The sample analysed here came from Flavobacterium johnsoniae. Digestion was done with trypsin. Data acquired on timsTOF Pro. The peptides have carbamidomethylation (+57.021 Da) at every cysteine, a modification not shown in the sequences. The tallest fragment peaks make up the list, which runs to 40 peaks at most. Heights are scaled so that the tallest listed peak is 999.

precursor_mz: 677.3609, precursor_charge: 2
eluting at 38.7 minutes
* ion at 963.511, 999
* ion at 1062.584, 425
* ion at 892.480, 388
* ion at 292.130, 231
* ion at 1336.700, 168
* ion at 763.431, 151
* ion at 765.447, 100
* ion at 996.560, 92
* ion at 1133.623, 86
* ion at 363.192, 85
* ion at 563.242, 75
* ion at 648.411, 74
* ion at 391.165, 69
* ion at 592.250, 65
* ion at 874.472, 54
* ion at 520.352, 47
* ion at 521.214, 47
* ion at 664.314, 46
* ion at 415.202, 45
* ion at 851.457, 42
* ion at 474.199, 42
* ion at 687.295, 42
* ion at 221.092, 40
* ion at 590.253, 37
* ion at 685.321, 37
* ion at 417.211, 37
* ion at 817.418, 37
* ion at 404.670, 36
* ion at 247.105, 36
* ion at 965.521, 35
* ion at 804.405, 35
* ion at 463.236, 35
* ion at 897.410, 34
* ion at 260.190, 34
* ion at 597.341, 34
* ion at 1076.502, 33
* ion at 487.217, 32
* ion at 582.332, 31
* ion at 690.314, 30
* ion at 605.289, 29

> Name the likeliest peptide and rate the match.
GYAVAEDQFILK
Certainty: 0.99

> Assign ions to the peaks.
[(963.511, "y8+"), (1062.584, "y9+"), (892.480, "y7+"), (292.130, "b3+"), (763.431, "y6+"), (1133.623, "y10+"), (648.411, "y5+"), (391.165, "internal DQF"), (874.472, "y7-H2O+"), (520.352, "y4+"), (221.092, "b2+"), (1076.502, "b10-H2O+")]

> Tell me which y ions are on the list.
y4, y5, y6, y7, y8, y9 and y10.

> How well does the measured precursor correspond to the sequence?
From the calculated m/z, 677.3561, an error of +7.1 ppm follows.